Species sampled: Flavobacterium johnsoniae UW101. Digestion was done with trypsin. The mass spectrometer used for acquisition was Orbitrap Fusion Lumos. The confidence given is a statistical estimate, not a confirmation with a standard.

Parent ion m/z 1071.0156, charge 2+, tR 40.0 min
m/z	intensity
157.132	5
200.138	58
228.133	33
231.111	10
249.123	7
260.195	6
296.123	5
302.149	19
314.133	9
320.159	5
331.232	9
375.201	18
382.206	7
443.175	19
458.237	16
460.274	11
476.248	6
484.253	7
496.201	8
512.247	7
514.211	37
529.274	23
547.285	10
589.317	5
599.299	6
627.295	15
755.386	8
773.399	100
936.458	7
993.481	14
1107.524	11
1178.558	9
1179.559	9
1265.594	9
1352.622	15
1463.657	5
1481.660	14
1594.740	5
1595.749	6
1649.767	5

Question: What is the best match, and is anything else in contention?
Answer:
- NIFTAIESSANGYPSEEAIK (confidence 0.99)

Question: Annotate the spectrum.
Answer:
a2	200.138
b2	228.133
FT-H2O internal	231.111
FT internal	249.123
y2	260.195
PSE-H2O internal	296.123
FTA-H2O internal	302.149
PSE internal	314.133
FTA internal	320.159
y3	331.232
b3	375.201
PSEE internal	443.175
b4-H2O	458.237
y4	460.274
b4	476.248
PSEEA internal	514.211
b5-H2O	529.274
b5	547.285
y5	589.317
PSEEAI internal	627.295
y7-H2O	755.386
y7	773.399
y8	936.458
y9	993.481
y10	1107.524
y11	1178.558
y11 isotope	1179.559
y12	1265.594
y13	1352.622
y14-H2O	1463.657
y14	1481.660
y15	1594.740
y15 isotope	1595.749

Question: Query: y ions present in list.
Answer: y2, y3, y4, y5, y7, y8, y9, y10, y11, y12, y13, y14 and y15.